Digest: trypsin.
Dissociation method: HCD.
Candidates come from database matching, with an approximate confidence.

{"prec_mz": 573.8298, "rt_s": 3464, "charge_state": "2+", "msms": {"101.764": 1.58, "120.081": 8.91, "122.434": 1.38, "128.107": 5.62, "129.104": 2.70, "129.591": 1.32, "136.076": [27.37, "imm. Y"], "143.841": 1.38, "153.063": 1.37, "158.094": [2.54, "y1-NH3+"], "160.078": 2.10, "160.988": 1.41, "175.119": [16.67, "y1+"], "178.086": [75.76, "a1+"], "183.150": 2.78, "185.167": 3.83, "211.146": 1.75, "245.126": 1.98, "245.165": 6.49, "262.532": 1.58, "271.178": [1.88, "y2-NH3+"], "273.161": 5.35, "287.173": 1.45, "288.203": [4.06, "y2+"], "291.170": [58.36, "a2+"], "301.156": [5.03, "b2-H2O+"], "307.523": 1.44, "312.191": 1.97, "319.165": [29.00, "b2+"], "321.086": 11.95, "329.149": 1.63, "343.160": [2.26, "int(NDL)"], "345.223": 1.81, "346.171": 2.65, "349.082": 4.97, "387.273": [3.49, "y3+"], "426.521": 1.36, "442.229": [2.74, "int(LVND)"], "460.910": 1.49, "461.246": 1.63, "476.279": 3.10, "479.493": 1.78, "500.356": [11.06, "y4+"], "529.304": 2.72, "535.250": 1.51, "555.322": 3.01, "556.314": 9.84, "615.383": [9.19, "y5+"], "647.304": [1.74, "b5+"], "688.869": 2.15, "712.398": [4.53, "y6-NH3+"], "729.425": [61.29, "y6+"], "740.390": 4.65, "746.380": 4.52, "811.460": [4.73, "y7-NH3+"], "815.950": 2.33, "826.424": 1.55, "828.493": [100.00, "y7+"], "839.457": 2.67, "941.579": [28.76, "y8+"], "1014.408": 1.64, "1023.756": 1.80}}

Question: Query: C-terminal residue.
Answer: Arginine (R)

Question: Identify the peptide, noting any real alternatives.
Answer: [Acetyl]-YLVNDLVLR
Confidence: 99%
Could also be: nothing close

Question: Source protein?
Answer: Cholesterol side-chain cleavage enzyme, mitochondrial (CYP11A1, P05108), residues 397 to 405.